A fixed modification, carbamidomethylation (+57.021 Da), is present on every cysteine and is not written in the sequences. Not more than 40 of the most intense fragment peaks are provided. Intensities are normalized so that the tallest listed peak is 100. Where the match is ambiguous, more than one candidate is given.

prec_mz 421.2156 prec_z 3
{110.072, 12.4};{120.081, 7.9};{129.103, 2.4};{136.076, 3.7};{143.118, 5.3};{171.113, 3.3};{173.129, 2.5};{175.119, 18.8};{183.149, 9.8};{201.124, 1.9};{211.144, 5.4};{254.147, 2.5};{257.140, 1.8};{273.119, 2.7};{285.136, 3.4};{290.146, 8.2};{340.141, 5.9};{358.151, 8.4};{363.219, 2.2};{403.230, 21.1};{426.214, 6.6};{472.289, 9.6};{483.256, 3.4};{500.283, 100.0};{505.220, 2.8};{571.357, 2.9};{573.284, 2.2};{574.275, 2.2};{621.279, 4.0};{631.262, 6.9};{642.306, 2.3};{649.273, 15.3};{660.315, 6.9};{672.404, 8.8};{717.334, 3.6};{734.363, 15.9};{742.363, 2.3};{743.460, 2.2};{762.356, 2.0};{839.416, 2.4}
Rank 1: GYHFSGIPLDR (confident, 99%)
Formula: C58H84N16O16
Calculated monoisotopic mass: 1260.6251 Da
Mass error: -0.1 ppm
Explained intensity: 81%
Protein: Acetyl-CoA carboxylase, putative (Tb08.10K10.720, Q57YR7)
Residues: 783-793
Taxon: Trypanosoma brucei
Measured neutral mass: 1260.625 Da
Residues the ladder does not order: G1-H3, S5-G6
Fragment assignments: 110.072 = H immonium; 120.081 = F immonium; 136.076 = Y immonium; 143.118 = internal GI-CO; 171.113 = internal GI; 175.119 = y1+; 183.149 = internal IP-CO; 211.144 = internal IP; 257.140 = internal HF-CO; 273.119 = y2-NH3+; 285.136 = internal HF; 290.146 = y2+; 340.141 = b3-H2O+; 358.151 = b3+; 403.230 = y3+; 483.256 = y4-NH3+; 500.283 = y4+; 505.220 = b4+; 621.279 = a6+; 631.262 = b6-H2O+; 649.273 = b6+; 734.363 = a7+; 762.356 = b7+

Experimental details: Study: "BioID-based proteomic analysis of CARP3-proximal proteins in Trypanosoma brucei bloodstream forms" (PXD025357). The sample originates from Trypanosoma brucei. Sample conditions: material: cells; time: bloodstream form. The digesting enzyme was trypsin. MS/MS acquired on Q Exactive. Fragment peaks have been charge-reduced to 1+ wherever their charge could be determined.